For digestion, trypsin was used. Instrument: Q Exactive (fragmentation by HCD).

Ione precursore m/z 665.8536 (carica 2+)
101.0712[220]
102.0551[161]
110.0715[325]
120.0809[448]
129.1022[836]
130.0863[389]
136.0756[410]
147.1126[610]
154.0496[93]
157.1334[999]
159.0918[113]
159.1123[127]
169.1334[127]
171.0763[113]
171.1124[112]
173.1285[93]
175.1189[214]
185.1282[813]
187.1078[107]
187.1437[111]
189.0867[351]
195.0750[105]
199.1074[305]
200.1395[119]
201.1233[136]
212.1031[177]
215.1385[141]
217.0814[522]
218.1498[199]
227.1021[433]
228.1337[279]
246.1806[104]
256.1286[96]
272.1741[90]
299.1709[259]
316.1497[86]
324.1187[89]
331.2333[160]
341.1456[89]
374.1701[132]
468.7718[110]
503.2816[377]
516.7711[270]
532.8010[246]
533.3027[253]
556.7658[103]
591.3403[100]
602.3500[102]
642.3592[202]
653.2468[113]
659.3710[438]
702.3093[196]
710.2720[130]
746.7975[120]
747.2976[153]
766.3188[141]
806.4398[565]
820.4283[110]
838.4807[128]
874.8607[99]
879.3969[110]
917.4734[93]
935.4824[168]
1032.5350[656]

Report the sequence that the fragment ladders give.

Taking the precursor at m/z 665.8536 with its charge of 2+, we get a neutral mass of 1329.693 Da.

The y series goes from the C-terminus, and its starting value is water plus a proton (19.018):
y1 147.1126: +128.0948 = K
y2 218.1498: +71.0372 = A
y3 331.2333: +113.0835 = L/I
y5 503.2816: +172.0483 = a gap (could be D + G, in either order)
y6 602.3500: +99.0684 = V
y7 659.3710: +57.0210 = G
y8 806.4398: +147.0688 = F
y9 935.4824: +129.0426 = E
y10 1032.5350: +97.0526 = P
What remains between the final y ion and the whole peptide (MH+)? 298.16 = a gap that this step does not resolve

b ions in order from the N-terminus, measured from a proton (1.007):
b2 185.1282: +184.1209 = a gap (could be A + L/I, in either order)
b3 299.1709: +114.0427 = N

Together the steps give <184.1209>NPEFGV<172.0483>LAK, with each open stretch written as its mass. L stands for leucine or isoleucine, which have the same mass.

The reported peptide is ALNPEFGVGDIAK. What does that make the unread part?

AL accounts for the 184.1209 gap (calc. 184.121).
GD accounts for the 172.0483 gap (calc. 172.048).
The peptide's calculated mass is 1329.693 Da.

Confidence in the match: 0.99
Annotation: immonium E at 102.0551, immonium F at 120.0809, y1-H2O at 129.1022, y1-NH3 at 130.0863, y1 at 147.1126, a2 at 157.1334, b2 at 185.1282, PE-CO internal at 199.1074, y2-H2O at 200.1395, y2-NH3 at 201.1233, NP internal at 212.1031, y2 at 218.1498, PE internal at 227.1021, LN internal at 228.1337, b3 at 299.1709, y3 at 331.2333, NPE internal at 341.1456, PEF internal at 374.1701, y5 at 503.2816, y10++ at 516.7711, y6 at 602.3500, y7 at 659.3710, y8 at 806.4398, y9-H2O at 917.4734, y9 at 935.4824, y10 at 1032.5350